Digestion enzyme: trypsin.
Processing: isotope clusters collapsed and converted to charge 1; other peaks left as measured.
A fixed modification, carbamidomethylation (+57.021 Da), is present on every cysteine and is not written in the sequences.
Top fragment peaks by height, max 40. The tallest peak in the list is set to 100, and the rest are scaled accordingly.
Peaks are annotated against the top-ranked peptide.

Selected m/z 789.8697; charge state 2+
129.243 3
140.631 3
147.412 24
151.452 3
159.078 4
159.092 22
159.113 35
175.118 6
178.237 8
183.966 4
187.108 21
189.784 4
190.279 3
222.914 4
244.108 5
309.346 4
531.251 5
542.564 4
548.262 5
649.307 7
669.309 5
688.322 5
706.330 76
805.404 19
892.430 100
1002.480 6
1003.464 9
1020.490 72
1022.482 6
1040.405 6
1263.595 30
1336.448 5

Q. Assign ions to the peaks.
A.
  175.118 y1
  548.262 y4
  649.307 y5
  706.330 y6
  805.404 y7
  892.430 y8
  1020.490 y9
  1263.595 y11
  187.108 b2
  688.322 y6-18
  1002.480 y9-18
  1003.464 y9-17
  669.309 b6-18
  159.113 a2
  159.078 internal GT
  244.108 internal GW
  159.092 immonium W

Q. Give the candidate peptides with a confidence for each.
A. SVEGWQSVGTMNQR (99%)

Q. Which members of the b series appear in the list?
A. b2.